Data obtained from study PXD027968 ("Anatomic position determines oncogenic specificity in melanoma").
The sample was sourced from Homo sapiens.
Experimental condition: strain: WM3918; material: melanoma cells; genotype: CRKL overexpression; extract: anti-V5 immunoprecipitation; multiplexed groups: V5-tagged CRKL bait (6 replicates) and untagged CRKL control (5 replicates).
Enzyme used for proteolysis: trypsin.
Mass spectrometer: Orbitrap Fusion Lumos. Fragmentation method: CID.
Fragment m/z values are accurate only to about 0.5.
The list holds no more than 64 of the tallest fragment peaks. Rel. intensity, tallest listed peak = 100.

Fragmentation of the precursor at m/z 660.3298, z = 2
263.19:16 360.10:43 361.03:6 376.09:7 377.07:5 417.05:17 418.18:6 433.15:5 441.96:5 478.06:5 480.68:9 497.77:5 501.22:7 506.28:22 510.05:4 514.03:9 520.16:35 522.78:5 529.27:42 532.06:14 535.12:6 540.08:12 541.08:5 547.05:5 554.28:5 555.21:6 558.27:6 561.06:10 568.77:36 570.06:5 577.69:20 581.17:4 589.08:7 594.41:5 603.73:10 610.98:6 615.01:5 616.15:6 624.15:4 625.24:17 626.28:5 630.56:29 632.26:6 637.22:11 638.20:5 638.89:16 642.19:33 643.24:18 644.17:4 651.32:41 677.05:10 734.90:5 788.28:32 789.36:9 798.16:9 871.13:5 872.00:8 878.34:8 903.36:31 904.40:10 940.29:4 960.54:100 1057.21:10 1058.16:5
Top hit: [TMT6plex]-FTFYDGPPF 99%
PTMs: a TMT 6/10/11-plex tag on the N-terminus; Calculated mass: 1318.6437 Da; Precursor error: +1.0 ppm; Bond coverage: 6 of 8; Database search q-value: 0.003; Precursor neutral mass: 1318.645 Da; Order not shown by the fragments: F1-T2, P8-F9
Fragment annotation: y2+ = 263.19 | y3+ = 360.10 | y3+ isotope = 361.03 | y4+ = 417.05 | y4+ isotope = 418.18 | b2+ = 478.06 | y5+ = 532.06 | b3+ = 625.24 | b3+ isotope = 626.28 | precursor-H2O++ = 651.32 | b4+ = 788.28 | b4+ isotope = 789.36 | b5+ = 903.36 | b5+ isotope = 904.40 | b6+ = 960.54 | b7+ = 1057.21 | b7+ isotope = 1058.16